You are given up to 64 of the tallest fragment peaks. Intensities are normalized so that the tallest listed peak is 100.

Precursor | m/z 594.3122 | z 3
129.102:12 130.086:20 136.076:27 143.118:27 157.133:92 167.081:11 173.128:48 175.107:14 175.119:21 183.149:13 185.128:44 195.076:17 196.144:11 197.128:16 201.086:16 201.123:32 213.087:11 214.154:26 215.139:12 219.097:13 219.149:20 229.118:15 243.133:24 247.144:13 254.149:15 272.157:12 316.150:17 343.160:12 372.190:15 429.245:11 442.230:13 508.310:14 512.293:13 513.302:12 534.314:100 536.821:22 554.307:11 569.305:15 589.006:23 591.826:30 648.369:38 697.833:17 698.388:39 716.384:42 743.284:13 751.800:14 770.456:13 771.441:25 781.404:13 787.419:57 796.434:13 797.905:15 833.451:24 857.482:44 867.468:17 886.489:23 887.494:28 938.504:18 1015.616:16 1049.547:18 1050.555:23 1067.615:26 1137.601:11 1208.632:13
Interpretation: TTQEAIAQAAELLEHR, strong, 90%
PTMs: none
Chemical formula: C75H125N23O27
Matched intensity: 12%
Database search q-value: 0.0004
Peak identities: 1050.555 [y9-NH3 isotope], 175.119 [y1], 938.504 [y8], 1049.547 [y9-NH3], 867.468 [y7], 569.305 [y10++], 175.107 [a2], 796.434 [y6], 781.404 [y14-NH3++], 554.307 [y4], 1137.601 [y10]
Likely interfering peptide: ALSIDAGTYVAGFSHLR, 3+, precursor 593.31. Ions: 185.128 [b2], 512.293 [y4], 716.384 [y6], 787.419 [y7], 886.489 [y8]

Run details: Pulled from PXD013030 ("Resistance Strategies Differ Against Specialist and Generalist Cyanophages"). The sample: organism: Synechococcus; treatment: uninfected. The digestion used trypsin. MS2 spectra: HCD, acquired on Q Exactive.